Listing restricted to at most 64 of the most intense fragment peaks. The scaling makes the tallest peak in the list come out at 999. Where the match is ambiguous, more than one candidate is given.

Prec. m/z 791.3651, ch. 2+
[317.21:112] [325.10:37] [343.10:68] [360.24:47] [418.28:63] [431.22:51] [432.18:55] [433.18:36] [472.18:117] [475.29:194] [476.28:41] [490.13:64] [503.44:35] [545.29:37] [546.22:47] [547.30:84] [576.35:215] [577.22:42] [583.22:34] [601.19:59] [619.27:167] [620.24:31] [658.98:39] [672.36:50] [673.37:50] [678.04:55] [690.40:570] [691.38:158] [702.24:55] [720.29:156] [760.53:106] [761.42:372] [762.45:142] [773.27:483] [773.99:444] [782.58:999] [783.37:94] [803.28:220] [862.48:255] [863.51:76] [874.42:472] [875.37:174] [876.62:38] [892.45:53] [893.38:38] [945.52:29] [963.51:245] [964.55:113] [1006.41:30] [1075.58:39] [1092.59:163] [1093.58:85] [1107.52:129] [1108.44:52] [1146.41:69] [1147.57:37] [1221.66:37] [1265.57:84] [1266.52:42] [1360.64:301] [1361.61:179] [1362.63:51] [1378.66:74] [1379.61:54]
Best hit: (fo)-SGSTEETTANTGTIGK (0.45) or S(fo)GSTEETTANTGTIGK (0.15) or SGS(fo)TEETTANTGTIGK (0.15) or SGST(fo)EETTANTGTIGK (0.10)
Positional isomers that this scan does not fully resolve.
Taxon: Saccharomyces cerevisiae
Annotated peaks for the leading candidate: 782.58 prec-18^2; 690.40 y(7); 874.42 b(9)-18; 761.42 y(8); 1360.64 b(14)-18; 862.48 y(9); 963.51 y(10); 803.28 b(8)-18; 576.35 y(6); 475.29 y(5); 875.37 b(9)-18 13C; 619.27 b(6); 1092.59 y(11); 691.38 y(7) 13C; 720.29 b(7); 762.45 y(8) 13C; 1107.52 b(11); 472.18 b(5)-18; 964.55 y(10) 13C; 317.21 y(3); 1093.58 y(11) 13C; 1265.57 b(13); 863.51 y(9) 13C; 1378.66 b(14); 1146.41 b(12)-18; 343.10 b(4)-18; 490.13 b(5); 418.28 y(4); 601.19 b(6)-18; 702.24 b(7)-18; 1379.61 b(14) 13C; 892.45 b(9); 1108.44 b(11) 13C; 672.36 y(7)-18; 1266.52 b(13) 13C; 577.22 y(6) 13C; 476.28 y(5) 13C; 1075.58 y(11)-17; 893.38 b(9) 13C; 1221.66 y(12); 620.24 b(6) 13C; 1006.41 b(10); 945.52 y(10)-18

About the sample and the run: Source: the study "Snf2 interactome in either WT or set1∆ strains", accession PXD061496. The sample material stems from Saccharomyces cerevisiae. The sample: material: Snf2-GFP affinity purification; extract: GFP nanobody pull-down, in-gel trypsin digest. Enzyme: trypsin. The spectra were recorded on Orbitrap Fusion. The fragment scans are low resolution (about ±0.5 m/z).